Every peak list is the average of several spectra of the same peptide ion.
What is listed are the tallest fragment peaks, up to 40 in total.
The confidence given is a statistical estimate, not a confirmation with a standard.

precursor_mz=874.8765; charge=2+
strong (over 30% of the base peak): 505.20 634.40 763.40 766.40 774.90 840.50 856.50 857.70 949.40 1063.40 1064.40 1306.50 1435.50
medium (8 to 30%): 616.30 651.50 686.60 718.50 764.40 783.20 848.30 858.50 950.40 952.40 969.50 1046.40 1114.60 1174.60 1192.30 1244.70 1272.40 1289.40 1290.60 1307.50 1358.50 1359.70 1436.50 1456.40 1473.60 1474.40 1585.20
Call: SLLENENGEEENDEK
Conf.: very high, 99%
Mods: none
Chemical formula: C69H109N19O34
Backbone bonds with an ion: 11 of 14
Species: Schizosaccharomyces pombe
Residues the ladder does not order: S1-L2, G8-E9, E14-K15
Ions assigned: 505.20 [y4]; 634.40 [y5]; 763.40 [y6]; 949.40 [y8]; 1063.40 [y9]; 1192.30 [y10]; 1306.50 [y11]; 1435.50 [y12]; 718.50 [y12^2+]; 774.90 [y13^2+]; 686.60 [b6]; 1244.70 [b11]; 1358.50 [b12]; 1473.60 [b13]; 616.30 [y5-H2O]; 1046.40 [y9-NH3]; 1174.60 [y10-H2O]; 1289.40 [y11-NH3]; 969.50 [b9-NH3]; 764.40 [y6 isotope]; 950.40 [y8 isotope]; 1064.40 [y9 isotope]; 1290.60 [y11-NH3 isotope]; 1307.50 [y11 isotope]; 1359.70 [b12 isotope]; 1436.50 [y12 isotope]

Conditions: Sampled organism(s): Schizosaccharomyces pombe. Fragmentation: CID. Low-resolution MS/MS; allow 0.5 m/z on fragment masses.